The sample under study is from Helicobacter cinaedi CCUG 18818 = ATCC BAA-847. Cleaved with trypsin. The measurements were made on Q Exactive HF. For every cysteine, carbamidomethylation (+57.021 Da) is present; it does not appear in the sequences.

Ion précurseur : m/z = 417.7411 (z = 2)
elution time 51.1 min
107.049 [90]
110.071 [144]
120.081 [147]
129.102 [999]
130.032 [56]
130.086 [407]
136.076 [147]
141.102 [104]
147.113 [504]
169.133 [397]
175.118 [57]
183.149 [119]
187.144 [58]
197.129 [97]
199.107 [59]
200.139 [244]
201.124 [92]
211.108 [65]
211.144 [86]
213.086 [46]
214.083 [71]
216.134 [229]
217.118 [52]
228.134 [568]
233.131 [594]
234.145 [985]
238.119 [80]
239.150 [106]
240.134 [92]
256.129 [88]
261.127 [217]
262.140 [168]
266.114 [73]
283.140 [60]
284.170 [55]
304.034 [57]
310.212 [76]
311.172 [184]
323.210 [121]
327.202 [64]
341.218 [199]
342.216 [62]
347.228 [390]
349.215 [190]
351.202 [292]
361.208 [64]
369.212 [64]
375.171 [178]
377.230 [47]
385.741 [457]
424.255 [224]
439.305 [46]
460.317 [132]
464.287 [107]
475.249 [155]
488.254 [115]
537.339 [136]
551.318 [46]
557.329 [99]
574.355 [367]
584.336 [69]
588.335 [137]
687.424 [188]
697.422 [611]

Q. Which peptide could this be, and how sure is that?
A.
1. M(+15.99)LNIISK	99%

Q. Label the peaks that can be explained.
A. y_1-H2O = 129.102 | y_2 = 234.145 | a_2 = 233.131 | y_1 = 147.113 | precursor-CH4SO 2+ = 385.741 | y_1-NH3 = 130.086 | y_3 = 347.228 | y_5 = 574.355 | y_2-H2O = 216.134 | b_4-CH4SO = 424.255 | b_2 = 261.127 | internal LNI = 341.218 | b_3-CH4SO = 311.172 | b_3 = 375.171 | b_5-CH4SO = 537.339 | y_4 = 460.317 | b_4 = 488.254 | y_5-NH3 = 557.329 | b_2-CH4SO = 197.129 | y_2-NH3 = 217.118

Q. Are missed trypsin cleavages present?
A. There are none.